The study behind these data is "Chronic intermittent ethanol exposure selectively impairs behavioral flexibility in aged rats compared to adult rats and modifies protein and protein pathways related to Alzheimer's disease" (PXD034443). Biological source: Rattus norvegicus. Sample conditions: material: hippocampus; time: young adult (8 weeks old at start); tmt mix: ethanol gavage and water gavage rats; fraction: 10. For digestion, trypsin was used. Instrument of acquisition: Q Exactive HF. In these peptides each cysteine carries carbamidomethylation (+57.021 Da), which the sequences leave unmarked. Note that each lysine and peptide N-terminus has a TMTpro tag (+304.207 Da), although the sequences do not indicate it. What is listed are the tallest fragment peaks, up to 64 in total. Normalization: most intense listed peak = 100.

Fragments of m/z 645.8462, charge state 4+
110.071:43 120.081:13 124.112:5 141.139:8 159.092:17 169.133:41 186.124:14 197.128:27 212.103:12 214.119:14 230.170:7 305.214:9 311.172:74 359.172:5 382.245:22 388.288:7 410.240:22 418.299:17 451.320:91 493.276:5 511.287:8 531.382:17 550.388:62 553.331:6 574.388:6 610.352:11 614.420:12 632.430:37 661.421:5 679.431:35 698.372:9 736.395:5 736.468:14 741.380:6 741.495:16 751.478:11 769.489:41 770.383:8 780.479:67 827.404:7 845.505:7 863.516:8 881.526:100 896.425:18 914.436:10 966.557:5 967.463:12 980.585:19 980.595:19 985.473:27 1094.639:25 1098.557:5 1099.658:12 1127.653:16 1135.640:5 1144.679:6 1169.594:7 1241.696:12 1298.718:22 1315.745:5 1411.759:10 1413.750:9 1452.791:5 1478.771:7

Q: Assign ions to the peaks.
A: 451.320 y1 +K, 550.388 y2 +V, 736.468 y3 +W, 966.557 y5 +TE, 553.331 b2 +TF, 610.352 b3 +G, 770.383 b4 +C, 827.404 b5 +G, 914.436 b6 +S, 985.473 b7 +A, 1098.557 b8 +I, 1169.594 b9 +A, 896.425 b6-H2O, 967.463 b7-H2O, 120.081 imm. F, 159.092 imm. W, 305.214 whole tag

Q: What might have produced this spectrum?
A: TFGCGSAIASSSLATEWVK
Est. probability: 99%

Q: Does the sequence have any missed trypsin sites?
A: It has none.